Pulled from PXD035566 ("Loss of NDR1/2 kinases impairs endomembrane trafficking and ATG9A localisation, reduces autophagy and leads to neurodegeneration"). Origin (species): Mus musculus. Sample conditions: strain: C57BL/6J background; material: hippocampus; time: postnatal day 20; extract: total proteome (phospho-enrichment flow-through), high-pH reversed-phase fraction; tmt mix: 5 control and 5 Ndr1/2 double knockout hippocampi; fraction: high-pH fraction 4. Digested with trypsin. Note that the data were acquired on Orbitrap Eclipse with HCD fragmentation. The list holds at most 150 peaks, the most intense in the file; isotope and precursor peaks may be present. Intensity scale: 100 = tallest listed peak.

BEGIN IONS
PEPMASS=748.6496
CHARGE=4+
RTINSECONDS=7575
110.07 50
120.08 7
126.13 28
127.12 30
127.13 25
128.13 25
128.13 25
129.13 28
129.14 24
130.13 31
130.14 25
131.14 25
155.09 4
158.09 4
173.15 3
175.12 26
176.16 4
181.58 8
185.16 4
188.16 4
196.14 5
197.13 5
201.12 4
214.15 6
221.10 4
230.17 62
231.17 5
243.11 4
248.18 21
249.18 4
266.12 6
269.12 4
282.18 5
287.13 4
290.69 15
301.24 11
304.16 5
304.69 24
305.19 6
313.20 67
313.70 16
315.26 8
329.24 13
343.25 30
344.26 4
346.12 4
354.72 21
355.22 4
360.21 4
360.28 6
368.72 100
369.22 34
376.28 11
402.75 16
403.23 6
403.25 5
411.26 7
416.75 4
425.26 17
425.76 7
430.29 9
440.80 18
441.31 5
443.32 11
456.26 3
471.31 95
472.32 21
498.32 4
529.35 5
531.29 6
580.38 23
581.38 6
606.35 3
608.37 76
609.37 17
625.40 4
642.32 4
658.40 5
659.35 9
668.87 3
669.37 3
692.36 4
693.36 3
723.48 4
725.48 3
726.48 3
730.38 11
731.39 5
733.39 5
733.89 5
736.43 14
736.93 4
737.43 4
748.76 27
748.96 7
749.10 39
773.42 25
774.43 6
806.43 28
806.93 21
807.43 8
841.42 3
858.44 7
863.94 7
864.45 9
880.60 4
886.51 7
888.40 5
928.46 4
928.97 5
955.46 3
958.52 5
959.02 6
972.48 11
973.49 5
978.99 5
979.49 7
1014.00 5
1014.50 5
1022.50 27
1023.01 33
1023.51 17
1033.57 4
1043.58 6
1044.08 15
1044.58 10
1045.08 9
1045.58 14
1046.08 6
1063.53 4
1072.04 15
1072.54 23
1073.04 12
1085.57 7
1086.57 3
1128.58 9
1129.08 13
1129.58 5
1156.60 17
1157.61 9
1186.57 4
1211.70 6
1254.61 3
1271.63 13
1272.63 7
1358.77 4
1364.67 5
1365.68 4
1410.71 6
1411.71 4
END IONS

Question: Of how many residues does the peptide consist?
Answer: Peptide length = 24 residues.

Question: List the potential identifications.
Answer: [TMT6plex]-LQHQLVSTEDALRDALNQAQQVER 99%

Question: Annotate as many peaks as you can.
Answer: b4^2 368.72 | b2 471.31 | b3 608.37 | cleaved tag 230.17 | imm(H) 110.07 | b4^2 13C 369.22 | y18^2 13C 1023.01 | tag reporter 130.13 | b1 343.25 | tag reporter 127.12 | tag reporter 126.13 | y14^2 806.43 | tag reporter 129.13 | y18^2 1022.50 | y1 175.12 | tag reporter 131.14 | tag reporter 130.14 | tag reporter 127.13 | tag reporter 128.13 | tag reporter 128.13 | tag reporter 129.14 | b3^2 304.69 | y19^2 13C 1072.54 | a3 580.38 | y14^2 13C 806.93 | b2 13C 472.32 | b5^2 425.26 | y18^2 13C2 1023.51 | b3 13C 609.37 | y10 1156.60 | y19^2 1072.04 | b4 736.43 | y11 1271.63 | y20^2 13C 1129.08 | y19^2 13C2 1073.04 | y6 730.38 | a2 443.32 | y8 972.48 | y20^2 1128.58 | y10 13C 1157.61 | y15^2 13C 864.45 | y5 659.35 | a1 315.26 | y14^2 13C2 807.43 | b5^2 13C 425.76 | y11 13C 1272.63 | y9 1085.57 | y7 858.44 | y17^2 13C 979.49 | y15^2 863.94 | b3^2 13C 305.19 | y12-NH3 1410.71 | y4 531.29 | y3 403.23 | internal QH 266.12 | a3 13C 581.38 | y16^2 13C 928.97 | y18-NH3^2 13C 1014.50 | y17^2 978.99 | y2 304.16 | y20^2 13C2 1129.58 | y8 13C 973.49 | cleaved tag 13C 231.17 | y18-NH3^2 1014.00 | y6 13C 731.39 | y2-NH3 287.13 | b4 13C 737.43 | y12-NH3 13C 1411.71 | b1 13C 344.26 | y1-NH3 158.09 | internal TED 346.12 | y16^2 928.46 | b4-NH3^2 360.21 | y19-NH3^2 1063.53 | y5-NH3 642.32 | internal NQ 243.11 | b5-NH3^2 416.75 | y8-NH3 955.46 | y7-NH3 841.42 | internal DALR 456.26 | y9 13C 1086.57 | y11-NH3 1254.61

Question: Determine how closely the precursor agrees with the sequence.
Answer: The calculated m/z equals 748.6507; accordingly, the error equals -1.5 ppm.

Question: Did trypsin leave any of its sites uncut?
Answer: 1: after R13.

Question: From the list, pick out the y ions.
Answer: y1, y2, y3, y4, y5, y6, y7, y8, y9, y10, y11, y14, y15, y16, y17, y18, y19 and y20.